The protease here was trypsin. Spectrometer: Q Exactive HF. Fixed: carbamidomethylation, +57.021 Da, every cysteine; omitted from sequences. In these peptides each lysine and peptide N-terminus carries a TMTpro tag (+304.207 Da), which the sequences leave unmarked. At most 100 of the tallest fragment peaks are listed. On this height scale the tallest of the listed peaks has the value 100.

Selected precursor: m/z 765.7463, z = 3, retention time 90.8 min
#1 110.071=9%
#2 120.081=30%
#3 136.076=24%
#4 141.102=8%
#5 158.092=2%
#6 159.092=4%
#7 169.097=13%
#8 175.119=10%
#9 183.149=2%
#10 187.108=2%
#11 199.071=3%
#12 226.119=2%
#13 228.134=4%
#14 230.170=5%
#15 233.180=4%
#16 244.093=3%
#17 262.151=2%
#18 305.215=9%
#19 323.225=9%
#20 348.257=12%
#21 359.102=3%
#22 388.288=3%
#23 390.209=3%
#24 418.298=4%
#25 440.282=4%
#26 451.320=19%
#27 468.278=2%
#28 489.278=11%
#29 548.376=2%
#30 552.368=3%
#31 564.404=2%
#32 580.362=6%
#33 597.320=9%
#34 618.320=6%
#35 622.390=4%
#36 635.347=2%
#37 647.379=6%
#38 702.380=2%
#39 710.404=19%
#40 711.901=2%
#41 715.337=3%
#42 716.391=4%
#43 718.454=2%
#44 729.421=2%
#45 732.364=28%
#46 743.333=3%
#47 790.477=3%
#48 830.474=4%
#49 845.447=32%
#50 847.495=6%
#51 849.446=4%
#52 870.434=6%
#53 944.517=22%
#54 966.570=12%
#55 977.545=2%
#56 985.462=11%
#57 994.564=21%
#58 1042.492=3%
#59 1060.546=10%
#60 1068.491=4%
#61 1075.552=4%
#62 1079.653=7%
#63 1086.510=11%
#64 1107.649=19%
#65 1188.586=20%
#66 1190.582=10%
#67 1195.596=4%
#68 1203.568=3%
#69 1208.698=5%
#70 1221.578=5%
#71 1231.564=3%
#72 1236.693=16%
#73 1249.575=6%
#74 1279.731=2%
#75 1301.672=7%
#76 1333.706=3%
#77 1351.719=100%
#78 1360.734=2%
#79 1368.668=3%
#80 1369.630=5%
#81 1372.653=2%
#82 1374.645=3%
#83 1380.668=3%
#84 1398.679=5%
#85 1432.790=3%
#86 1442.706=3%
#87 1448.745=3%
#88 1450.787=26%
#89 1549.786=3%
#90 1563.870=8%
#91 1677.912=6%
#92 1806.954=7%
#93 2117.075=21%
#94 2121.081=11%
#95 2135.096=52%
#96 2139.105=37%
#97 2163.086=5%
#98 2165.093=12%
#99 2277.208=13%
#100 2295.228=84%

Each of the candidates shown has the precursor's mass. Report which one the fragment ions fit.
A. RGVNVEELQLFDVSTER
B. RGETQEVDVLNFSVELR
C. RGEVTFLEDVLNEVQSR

C, namely RGEVTFLEDVLNEVQSR. Per candidate, the matched b and y ions number 2 for A, 6 for B and 22 for C.

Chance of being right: 99%
Peaks accounted for: imm(F) at 120.081, y1-NH3+ at 158.092, y1+ at 175.119, int(LN) at 228.134, int(NE) at 244.093, y2+ at 262.151, tag ion at 305.215, y3+ at 390.209, y4+ at 489.278, y5+ at 618.320, b3+ at 647.379, y6-NH3+ at 715.337, b4-NH3+ at 729.421, y6+ at 732.364, b5-NH3+ at 830.474, y7+ at 845.447, b5+ at 847.495, y8+ at 944.517, a6+ at 966.570, b6-NH3+ at 977.545, b6+ at 994.564, a7+ at 1079.653, b7+ at 1107.649, y10+ at 1188.586, a8+ at 1208.698, b8+ at 1236.693, y11+ at 1301.672, b9-H2O+ at 1333.706, b9+ at 1351.719, y12+ at 1448.745, b10+ at 1450.787, y13+ at 1549.786, b11+ at 1563.870, b12+ at 1677.912, b13+ at 1806.954, parent+ at 2295.228